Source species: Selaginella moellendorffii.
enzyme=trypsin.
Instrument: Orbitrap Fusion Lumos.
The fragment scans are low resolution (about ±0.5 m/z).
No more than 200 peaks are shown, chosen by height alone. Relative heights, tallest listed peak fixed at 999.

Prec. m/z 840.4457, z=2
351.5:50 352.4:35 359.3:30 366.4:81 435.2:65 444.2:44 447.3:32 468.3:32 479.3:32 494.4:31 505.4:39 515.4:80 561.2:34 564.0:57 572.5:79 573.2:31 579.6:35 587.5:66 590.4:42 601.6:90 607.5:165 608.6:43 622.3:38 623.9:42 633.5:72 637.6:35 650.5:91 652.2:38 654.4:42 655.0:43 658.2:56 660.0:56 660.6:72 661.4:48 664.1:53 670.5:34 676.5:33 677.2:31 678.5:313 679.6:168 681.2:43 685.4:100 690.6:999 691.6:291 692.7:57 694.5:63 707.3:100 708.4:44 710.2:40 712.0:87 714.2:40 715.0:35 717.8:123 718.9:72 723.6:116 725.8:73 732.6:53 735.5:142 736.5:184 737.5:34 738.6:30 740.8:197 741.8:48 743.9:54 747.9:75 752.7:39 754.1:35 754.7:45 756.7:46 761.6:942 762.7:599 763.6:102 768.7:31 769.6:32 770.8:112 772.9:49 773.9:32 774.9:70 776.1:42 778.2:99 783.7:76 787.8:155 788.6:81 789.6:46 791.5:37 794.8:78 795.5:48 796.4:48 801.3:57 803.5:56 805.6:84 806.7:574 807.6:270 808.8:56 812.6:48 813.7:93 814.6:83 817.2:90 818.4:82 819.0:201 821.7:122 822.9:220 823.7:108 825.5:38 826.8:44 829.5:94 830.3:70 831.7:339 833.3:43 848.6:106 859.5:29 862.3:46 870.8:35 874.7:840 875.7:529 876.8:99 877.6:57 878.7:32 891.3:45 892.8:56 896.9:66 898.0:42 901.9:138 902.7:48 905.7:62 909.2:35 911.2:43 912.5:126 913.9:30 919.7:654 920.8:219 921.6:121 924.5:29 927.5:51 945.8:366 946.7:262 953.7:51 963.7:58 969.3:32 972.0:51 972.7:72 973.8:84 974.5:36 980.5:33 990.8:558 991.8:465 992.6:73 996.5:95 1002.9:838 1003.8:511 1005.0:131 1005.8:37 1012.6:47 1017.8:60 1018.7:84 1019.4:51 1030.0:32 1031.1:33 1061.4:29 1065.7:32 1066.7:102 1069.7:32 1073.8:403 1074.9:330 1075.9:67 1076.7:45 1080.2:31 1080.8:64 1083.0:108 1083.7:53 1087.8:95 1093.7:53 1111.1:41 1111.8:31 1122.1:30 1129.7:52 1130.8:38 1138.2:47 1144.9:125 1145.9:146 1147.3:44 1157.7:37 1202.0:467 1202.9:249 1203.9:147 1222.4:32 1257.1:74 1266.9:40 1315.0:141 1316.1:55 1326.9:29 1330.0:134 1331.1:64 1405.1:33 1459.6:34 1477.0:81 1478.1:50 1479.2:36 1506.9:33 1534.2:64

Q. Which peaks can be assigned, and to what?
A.
  690.6 y6
  761.6 y7
  874.7 y8
  1002.9 y10
  919.7 b10
  762.7 y7 isotope
  806.7 b9
  990.8 b11
  875.7 y8 isotope
  1003.8 y10 isotope
  1202.0 y13
  1073.8 y11
  945.8 y9
  831.7 precursor-H2O^2+
  1074.9 y11 isotope
  678.5 b7
  691.6 y6 isotope
  807.6 b9 isotope
  946.7 y9 isotope
  1202.9 y13 isotope
  920.8 b10 isotope
  679.6 b7 isotope
  607.5 b6
  735.5 b8
  1315.0 y14
  1330.0 b14
  1144.9 y12
  723.6 y15^2+
  1087.8 b12
  650.5 a7
  601.6 y13^2+
  1477.0 b15
  366.4 b3
  660.6 b7-H2O
  972.7 b11-H2O
  1331.1 b14 isotope
  1316.1 y14 isotope
  351.5 y3
  1478.1 b15 isotope
  608.6 b6 isotope
  1069.7 b12-H2O

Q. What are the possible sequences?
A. YAMLGAAGAIAPEIFGK
Estimated probability: 99%
Alternative assignments: none close

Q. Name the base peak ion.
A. The peak at m/z 690.6 is assigned to y6, which represents the last 6 residues (PEIFGK), charge 1+.

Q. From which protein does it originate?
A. Chlorophyll a-b binding protein, chloroplastic (Lhca3-2, D8TDJ6), residues 112 to 128 (shared; other genes: 1).